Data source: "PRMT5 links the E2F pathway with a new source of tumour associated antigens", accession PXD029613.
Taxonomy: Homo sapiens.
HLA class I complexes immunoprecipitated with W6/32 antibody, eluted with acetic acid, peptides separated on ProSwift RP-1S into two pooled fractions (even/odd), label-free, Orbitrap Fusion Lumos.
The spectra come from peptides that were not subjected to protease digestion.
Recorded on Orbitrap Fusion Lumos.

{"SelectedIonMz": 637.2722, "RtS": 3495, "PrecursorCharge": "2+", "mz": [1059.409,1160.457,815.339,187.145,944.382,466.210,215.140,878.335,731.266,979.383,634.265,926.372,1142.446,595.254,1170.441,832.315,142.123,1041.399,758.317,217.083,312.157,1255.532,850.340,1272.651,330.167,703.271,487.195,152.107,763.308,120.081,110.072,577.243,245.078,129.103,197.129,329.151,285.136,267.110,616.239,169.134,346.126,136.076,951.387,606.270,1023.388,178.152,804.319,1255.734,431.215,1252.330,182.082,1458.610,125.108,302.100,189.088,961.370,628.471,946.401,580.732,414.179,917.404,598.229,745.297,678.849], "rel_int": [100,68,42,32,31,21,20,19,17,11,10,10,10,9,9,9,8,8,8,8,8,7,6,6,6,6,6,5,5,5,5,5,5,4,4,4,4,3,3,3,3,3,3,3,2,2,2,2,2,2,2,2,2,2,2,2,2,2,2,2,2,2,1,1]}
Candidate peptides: {"LTDEGYEHFY": "99%"}
Formula: C59H76N12O20; Calculated mass: 1272.5299 Da; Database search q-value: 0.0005; From protein: Nardilysin (NRDC, O43847); Organism: Homo sapiens; Neutral mass: 1272.530 Da
What each peak is: 110.072 = H immonium; 120.081 = F immonium; 136.076 = Y immonium; 182.082 = y1; 187.145 = a2; 189.088 = internal-TD-28; 197.129 = b2-18; 215.140 = b2; 217.083 = internal-TD; 245.078 = internal-DE; 267.110 = internal-EH; 285.136 = internal-HF; 302.100 = internal-DEG; 312.157 = b3-18; 329.151 = y2; 330.167 = b3; 346.126 = internal-TDE; 414.179 = internal-EHF; 466.210 = y3; 487.195 = internal-GYEH; 577.243 = y4-18; 580.732 = y9^2; 595.254 = y4; 758.317 = y5; 815.339 = y6; 926.372 = y7-18; 944.382 = y7; 1041.399 = y8-18; 1059.409 = y8; 1142.446 = y9-18; 1160.457 = y9